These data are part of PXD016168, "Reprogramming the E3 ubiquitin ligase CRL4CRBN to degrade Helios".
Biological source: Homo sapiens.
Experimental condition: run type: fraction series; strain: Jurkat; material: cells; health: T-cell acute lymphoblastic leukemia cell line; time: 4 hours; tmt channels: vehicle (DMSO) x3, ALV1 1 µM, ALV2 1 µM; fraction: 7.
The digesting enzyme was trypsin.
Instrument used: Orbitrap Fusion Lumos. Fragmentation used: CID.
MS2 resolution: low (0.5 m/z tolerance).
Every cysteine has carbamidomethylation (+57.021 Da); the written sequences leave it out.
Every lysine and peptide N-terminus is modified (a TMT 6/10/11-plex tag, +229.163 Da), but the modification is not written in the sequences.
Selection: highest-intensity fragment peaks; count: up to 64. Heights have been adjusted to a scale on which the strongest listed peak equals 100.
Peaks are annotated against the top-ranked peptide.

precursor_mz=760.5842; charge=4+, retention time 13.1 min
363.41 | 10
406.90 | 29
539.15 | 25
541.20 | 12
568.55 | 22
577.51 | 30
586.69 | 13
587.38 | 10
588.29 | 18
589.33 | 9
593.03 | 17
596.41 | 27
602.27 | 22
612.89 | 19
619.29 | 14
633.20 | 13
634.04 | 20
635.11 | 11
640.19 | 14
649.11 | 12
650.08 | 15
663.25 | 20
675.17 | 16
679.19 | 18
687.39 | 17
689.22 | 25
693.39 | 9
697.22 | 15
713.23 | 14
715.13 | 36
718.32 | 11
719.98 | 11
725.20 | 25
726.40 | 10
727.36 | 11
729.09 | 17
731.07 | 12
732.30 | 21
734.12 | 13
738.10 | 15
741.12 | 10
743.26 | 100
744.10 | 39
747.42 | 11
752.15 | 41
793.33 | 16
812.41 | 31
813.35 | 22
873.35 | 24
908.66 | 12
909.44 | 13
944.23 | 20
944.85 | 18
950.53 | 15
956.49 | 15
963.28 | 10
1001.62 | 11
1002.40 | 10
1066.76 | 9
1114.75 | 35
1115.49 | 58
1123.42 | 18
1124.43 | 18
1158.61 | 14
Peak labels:
  619.29 y5
  747.42 y6 +Q
  963.28 y8 +SE
  1123.42 y9 +C
  908.66 y16 2+
  944.23 y17 2+ +A
  1001.62 y18 2+ +D
  1114.75 y20 2+ +PE
  743.26 y20 3+
  588.29 b3 +QTE
  363.41 b4 2+ +H
  812.41 b5 +S
  406.90 b5 2+
  909.44 b6 +P
  577.51 b8 2+ +ED
  612.89 b9 2+ +A
  602.27 y5-NH3 or b15 3+
  589.33 b3 iso1
Interpretation: QTEHSPEDAACGPGHICSEQNTNDR
Assignment confidence: very high
Also possible: -
Mods: only the fixed ones; Molecular formula: C117[13C]4H188N39[15N]O48S2; Explained intensity: 33%; Backbone bonds with an ion: 11 of 24; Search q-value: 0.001; Species: Homo sapiens; Neutral mass: 3038.308 Da; Order not fixed by the main ion series: Q1-E3, A10-I16, S18-E19, N21-R25